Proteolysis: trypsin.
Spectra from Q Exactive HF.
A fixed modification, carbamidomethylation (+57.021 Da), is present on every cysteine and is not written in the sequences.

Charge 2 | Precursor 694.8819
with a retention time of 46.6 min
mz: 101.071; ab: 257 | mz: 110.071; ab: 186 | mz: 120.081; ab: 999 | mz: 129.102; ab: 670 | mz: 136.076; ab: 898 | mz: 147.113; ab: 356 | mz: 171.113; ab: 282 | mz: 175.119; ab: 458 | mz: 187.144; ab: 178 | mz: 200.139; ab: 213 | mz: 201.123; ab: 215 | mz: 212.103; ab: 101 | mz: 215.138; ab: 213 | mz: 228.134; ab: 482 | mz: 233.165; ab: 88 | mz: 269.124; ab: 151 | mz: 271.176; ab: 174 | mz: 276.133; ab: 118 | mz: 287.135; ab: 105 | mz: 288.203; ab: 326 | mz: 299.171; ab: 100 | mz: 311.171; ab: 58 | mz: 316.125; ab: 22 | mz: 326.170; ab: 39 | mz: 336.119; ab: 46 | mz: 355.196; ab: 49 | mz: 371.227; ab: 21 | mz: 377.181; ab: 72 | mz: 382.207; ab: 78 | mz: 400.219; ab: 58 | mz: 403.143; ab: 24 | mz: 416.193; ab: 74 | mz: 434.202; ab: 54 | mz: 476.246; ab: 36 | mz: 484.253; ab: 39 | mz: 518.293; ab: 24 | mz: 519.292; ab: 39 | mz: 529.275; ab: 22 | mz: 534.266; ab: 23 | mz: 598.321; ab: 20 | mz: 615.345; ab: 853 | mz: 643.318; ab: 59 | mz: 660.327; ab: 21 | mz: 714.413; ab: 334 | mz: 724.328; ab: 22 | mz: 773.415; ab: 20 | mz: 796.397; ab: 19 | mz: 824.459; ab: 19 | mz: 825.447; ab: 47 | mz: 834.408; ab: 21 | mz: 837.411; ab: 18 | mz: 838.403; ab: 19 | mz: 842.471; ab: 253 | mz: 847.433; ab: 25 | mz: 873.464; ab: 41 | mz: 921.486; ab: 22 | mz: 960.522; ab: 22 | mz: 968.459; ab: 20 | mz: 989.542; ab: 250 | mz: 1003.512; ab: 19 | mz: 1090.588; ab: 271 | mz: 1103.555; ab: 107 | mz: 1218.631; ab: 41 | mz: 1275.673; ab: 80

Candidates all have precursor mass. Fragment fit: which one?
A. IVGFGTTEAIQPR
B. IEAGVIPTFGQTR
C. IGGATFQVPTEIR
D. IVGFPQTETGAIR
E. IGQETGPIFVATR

Which one? C, IGGATFQVPTEIR. Count the b and y ions that match: 3 for A, 2 for B, 13 for C, 3 for D and 6 for E.

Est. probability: 99%
Annotated peaks: 175.119 -> y1, 288.203 -> y2, 518.293 -> y4, 615.345 -> y5, 714.413 -> y6, 842.471 -> y7, 989.542 -> y8, 1090.588 -> y9, 1275.673 -> y12, 171.113 -> b2, 228.134 -> b3, 299.171 -> b4, 400.219 -> b5, 271.176 -> y2-NH3, 598.321 -> y5-NH3, 824.459 -> y7-H2O, 825.447 -> y7-NH3, 382.207 -> b5-H2O, 529.275 -> b6-H2O, 200.139 -> a3, 276.133 -> FQ internal, 287.135 -> GGAT internal, 377.181 -> TFQ internal, 476.246 -> TFQV internal, 101.071 -> imm(Q), 120.081 -> imm(F)